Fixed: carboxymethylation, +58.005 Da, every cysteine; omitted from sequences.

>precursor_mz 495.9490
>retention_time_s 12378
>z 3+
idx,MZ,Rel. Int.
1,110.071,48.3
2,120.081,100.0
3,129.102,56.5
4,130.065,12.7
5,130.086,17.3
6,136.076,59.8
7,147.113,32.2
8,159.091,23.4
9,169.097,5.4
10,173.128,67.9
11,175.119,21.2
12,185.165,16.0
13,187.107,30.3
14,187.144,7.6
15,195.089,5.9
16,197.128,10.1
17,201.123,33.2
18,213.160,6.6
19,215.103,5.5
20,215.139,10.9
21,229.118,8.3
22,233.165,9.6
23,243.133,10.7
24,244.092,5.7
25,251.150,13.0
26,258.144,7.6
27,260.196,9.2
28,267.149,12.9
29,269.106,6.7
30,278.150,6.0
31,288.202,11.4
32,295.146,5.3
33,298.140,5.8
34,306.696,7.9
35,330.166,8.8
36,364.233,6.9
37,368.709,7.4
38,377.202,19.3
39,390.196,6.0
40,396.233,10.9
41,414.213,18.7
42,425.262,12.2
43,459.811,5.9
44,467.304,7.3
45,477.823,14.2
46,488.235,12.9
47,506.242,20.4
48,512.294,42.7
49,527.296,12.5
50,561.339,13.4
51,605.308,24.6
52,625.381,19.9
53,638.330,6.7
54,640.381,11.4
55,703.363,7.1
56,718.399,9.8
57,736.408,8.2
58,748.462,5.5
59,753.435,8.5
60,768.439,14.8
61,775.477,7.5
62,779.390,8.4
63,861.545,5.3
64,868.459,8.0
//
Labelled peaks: 136.076 -> Imm-Y | 129.102 -> y1-H2O | 110.071 -> Imm-H | 147.113 -> y1 | 605.308 -> y5 | 506.242 -> y4 | 377.202 -> y3 | 414.213 -> b3 | 130.086 -> y1-NH3 | 768.439 -> b6 | 488.235 -> y4-H2O | 527.296 -> b4 | 640.381 -> b5 | 718.399 -> y6 | 330.166 -> internal VET | 258.144 -> y2-H2O | 364.233 -> internal LHL
Top candidate: YLHLLQIVETEK (99%)
Chemical formula: C69H112N16O20
Error: +0.9 ppm
Intensity explained: 36%
Backbone bonds with an ion: 8 of 11
Source protein: Ras protein specific guanine nucleotide releasing factor 1 (RASGRF1, U3CG96)
Residues: 143-154
Another precursor seems to contribute: ISIEMHGTLEDQLSHLR (4+), giving 175.119 -> y1 | 201.123 -> b2 | 288.202 -> y2 | 425.262 -> y3 | 512.294 -> y4 | 625.381 -> y5 | 753.435 -> y6 | 868.459 -> y7

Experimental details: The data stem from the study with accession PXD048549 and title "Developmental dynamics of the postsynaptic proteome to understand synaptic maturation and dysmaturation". Organisms in this study: Callithrix jacchus and Mus musculus. Recorded for this sample: health: normal; time: adult; extract: postsynaptic density fraction. The protein sample was treated with trypsin for digestion. Instrument: Q Exactive HF-X (fragmentation by HCD).